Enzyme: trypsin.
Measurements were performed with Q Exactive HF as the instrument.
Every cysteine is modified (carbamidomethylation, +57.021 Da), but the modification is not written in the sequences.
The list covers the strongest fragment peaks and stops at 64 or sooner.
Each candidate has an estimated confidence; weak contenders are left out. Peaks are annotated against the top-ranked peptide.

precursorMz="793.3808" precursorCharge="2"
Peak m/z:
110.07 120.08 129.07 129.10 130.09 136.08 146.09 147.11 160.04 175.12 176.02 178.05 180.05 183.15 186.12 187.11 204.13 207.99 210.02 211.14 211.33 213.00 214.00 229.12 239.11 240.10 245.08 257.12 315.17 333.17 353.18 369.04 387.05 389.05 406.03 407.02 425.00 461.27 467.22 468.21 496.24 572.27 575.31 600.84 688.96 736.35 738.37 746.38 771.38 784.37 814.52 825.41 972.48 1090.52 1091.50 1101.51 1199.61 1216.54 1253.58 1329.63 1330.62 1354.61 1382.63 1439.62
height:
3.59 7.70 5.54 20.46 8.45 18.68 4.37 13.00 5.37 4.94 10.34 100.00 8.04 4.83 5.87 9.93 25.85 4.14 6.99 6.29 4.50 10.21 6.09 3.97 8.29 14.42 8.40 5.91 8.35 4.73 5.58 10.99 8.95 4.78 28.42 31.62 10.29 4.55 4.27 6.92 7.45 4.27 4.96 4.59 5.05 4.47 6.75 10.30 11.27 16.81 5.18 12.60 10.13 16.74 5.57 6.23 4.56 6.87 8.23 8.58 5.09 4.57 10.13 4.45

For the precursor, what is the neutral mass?
That works out to 1584.747 Da: (m/z − 1.00728) × 2.

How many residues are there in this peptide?
Residues: 13.

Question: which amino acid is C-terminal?
K (lysine).

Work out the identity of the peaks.
147.11 [y1]; 461.27 [y4]; 575.31 [y5]; 738.37 [y6]; 825.41 [y7]; 972.48 [y8]; 1101.51 [y9]; 1216.54 [y10]; 1329.63 [y11]; 257.12 [b2]; 1439.62 [b12]; 129.10 [y1-H2O]; 130.09 [y1-NH3]; 239.11 [b2-H2O]; 240.10 [b2-NH3]; 353.18 [b3-NH3]; 467.22 [b4-H2O]; 468.21 [b4-NH3]; 784.37 [p-H2O^2]; 315.17 [internal-SQV]; 120.08 [F immonium]; 136.08 [Y immonium]

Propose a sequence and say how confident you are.
QQLDEFSYNSQVK
Probability correct: 99%

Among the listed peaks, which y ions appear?
y1, y4, y5, y6, y7, y8, y9, y10 and y11.